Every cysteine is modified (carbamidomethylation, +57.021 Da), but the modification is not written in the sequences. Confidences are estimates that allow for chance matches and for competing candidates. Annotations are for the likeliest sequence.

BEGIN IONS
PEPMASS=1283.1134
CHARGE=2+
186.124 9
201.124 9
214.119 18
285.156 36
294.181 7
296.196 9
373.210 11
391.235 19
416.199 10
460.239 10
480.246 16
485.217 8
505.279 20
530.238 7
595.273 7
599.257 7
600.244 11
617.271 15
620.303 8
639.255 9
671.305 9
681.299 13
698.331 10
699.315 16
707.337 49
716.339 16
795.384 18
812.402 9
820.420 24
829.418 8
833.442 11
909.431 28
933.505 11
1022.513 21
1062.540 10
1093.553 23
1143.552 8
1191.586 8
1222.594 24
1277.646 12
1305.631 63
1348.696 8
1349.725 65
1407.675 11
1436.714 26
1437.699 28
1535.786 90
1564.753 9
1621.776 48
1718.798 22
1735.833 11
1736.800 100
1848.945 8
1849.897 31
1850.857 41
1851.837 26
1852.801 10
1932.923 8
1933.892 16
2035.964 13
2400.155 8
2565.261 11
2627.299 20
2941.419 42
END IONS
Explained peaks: a2 = 186.124 | int(IS) = 201.124 | b2 = 214.119 | b3 = 285.156 | y2 = 294.181 | y3 = 391.235 | b4 = 416.199 | y4 = 505.279 | b5 = 530.238 | b6-18 = 599.257 | b6-17 = 600.244 | b6 = 617.271 | y5 = 620.303 | b7-18 = 698.331 | b7-17 = 699.315 | y6 = 707.337 | b7 = 716.339 | b8-17 = 812.402 | y7 = 820.420 | b8 = 829.418 | y8 = 933.505 | y9 = 1062.540 | y10 = 1191.586 | y14 = 1564.753 | y15 = 1621.776 | y16-18 = 1718.798 | y16 = 1736.800 | y17 = 1849.897 | y19 = 2035.964
Candidates:
- NVAMNSVIN(deam)GQSGTEEIISDNPFK, very high
Mods: deamidation on N9 | Elemental formula: C108H173N29O41S | Calculated monoisotopic mass: 2564.2064 Da | Precursor error: +2.3 ppm | Cleavages seen: 18 of 23 | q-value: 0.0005 | Protein: Si:dkey-151j17.4 (lgals4, A0A0R4II06)

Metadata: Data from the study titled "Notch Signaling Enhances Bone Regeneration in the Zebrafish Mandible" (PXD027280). Derived from Danio rerio. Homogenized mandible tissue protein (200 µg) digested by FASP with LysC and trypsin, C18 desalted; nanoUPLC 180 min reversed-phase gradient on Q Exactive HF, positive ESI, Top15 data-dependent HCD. Sample details: material: regenerating mandible tissue. Proteolytic enzyme: trypsin. Measurements were performed with Q Exactive HF as the instrument. Note that fragments of known charge are reported as if singly charged.